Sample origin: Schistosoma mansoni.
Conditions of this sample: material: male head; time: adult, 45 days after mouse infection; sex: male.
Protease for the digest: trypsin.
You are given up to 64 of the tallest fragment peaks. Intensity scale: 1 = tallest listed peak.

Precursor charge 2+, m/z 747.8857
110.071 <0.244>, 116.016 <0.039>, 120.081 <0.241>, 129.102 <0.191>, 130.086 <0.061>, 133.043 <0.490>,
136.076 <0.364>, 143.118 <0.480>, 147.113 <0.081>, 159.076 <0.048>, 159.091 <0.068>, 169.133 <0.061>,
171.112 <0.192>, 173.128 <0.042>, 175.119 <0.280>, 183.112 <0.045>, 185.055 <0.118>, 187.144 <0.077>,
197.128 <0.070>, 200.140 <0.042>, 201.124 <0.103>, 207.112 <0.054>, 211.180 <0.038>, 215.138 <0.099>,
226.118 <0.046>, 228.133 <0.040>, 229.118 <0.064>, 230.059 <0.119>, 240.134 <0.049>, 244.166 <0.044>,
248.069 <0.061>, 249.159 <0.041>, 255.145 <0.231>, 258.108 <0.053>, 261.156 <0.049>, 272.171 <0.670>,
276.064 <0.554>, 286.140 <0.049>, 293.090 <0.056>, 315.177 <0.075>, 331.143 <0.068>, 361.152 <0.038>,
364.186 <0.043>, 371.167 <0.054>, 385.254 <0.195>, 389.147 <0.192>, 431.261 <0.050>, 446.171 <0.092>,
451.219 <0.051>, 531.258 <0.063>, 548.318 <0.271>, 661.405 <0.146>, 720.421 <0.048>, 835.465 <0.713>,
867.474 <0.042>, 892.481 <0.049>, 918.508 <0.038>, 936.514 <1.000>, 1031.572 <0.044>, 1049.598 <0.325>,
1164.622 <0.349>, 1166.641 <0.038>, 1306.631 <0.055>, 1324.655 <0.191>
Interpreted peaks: y1 175.119 | y2 272.171 | y3 385.254 | y4 548.318 | y5 661.405 | y7 835.465 | y8 936.514 | y9 1049.598 | y10 1164.622 | y11 1324.655 | b2 171.112 | b3 331.143 | b4 446.171 | y2-NH3 255.145 | y8-H2O 918.508 | a2 143.118 | internal-SI-CO 173.128 | internal-SI-H2O 183.112 | internal-LT-CO 187.144 | internal-LT-H2O 197.128 | internal-SI 201.124 | internal-LT 215.138 | internal-DL 229.118 | internal-C[Carbamidomethyl]D-CO 248.069 | internal-C[Carbamidomethyl]D 276.064 | internal-SIY 364.186 | internal-IC[Carbamidomethyl]D 389.147 | internal-SSIY 451.219 | imm(C(cam)) 133.043 | imm(Y) 136.076
Ranked matches:
* GIC[Carbamidomethyl]DLTSSIYIPR | firm
Precursor error: +1.4 ppm | Bond coverage: 10 of 12 | Protein match: H(+)-transporting two-sector ATPase (A0A3Q0KP48) | Species: Schistosoma mansoni | Neutral mass: 1493.757 Da | Order not shown by the fragments: G1-I2